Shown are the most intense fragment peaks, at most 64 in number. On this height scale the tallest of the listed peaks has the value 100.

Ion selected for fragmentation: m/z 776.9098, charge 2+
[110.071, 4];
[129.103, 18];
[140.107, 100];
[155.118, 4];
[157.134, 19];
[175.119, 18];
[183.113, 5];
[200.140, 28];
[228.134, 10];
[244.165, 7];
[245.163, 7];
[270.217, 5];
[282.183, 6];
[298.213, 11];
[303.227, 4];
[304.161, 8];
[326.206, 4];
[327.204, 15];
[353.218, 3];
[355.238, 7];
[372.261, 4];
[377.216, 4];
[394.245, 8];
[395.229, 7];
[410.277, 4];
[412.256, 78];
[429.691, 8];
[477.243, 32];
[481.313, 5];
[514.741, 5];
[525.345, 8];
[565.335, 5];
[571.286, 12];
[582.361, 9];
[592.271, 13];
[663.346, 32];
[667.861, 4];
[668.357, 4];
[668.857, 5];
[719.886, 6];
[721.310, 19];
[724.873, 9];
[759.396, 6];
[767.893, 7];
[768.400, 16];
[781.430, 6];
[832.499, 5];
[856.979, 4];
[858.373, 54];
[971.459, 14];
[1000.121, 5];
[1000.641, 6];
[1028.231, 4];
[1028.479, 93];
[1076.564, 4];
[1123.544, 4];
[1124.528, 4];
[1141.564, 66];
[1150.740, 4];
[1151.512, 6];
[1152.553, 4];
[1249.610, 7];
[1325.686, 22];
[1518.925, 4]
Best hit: NLK[Propionyl]LGIHEDSTNR (prob. 90%)
Precursor mass error: +2.9 ppm
Matched intensity: 66%
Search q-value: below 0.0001
Protein's organism: Homo sapiens
Annotation:
[110.071, 4] <immonium H>;
[129.103, 18] <?>;
[140.107, 100] <?>;
[155.118, 4] <?>;
[157.134, 19] <?>;
[175.119, 18] <y1>;
[183.113, 5] <?>;
[200.140, 28] <a2>;
[228.134, 10] <b2>;
[244.165, 7] <?>;
[245.163, 7] <?>;
[270.217, 5] <int(LK[Propionyl]-CO)>;
[282.183, 6] <?>;
[298.213, 11] <int(LK[Propionyl])>;
[303.227, 4] <?>;
[304.161, 8] <?>;
[326.206, 4] <?>;
[327.204, 15] <?>;
[353.218, 3] <?>;
[355.238, 7] <int(K[Propionyl]LG)>;
[372.261, 4] <?>;
[377.216, 4] <?>;
[394.245, 8] <b3-H2O>;
[395.229, 7] <b3-NH3>;
[410.277, 4] <?>;
[412.256, 78] <b3>;
[429.691, 8] <y7²⁺>;
[477.243, 32] <y4>;
[481.313, 5] <?>;
[514.741, 5] <y9²⁺>;
[525.345, 8] <b4>;
[565.335, 5] <b5-NH3>;
[571.286, 12] <y10²⁺>;
[582.361, 9] <b5>;
[592.271, 13] <y5>;
[663.346, 32] <y11²⁺>;
[667.861, 4] <?>;
[668.357, 4] <?>;
[668.857, 5] <?>;
[719.886, 6] <y12²⁺>;
[721.310, 19] <y6>;
[724.873, 9] <?>;
[759.396, 6] <?>;
[767.893, 7] <?>;
[768.400, 16] <p-NH3²⁺>;
[781.430, 6] <?>;
[832.499, 5] <b7>;
[856.979, 4] <?>;
[858.373, 54] <y7>;
[971.459, 14] <y8>;
[1000.121, 5] <?>;
[1000.641, 6] <?>;
[1028.231, 4] <?>;
[1028.479, 93] <y9>;
[1076.564, 4] <?>;
[1123.544, 4] <y10-H2O>;
[1124.528, 4] <y10-NH3>;
[1141.564, 66] <y10>;
[1150.740, 4] <?>;
[1151.512, 6] <?>;
[1152.553, 4] <?>;
[1249.610, 7] <?>;
[1325.686, 22] <y11>;
[1518.925, 4] <?>

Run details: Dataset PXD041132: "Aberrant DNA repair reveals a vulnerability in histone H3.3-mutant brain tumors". The analysed material came from Homo sapiens. Conditions of this sample: strain: U2OS; material: cells (histone gel bands from total extract). The digestion used trypsin. Note that the data were acquired on Q Exactive HF with HCD fragmentation.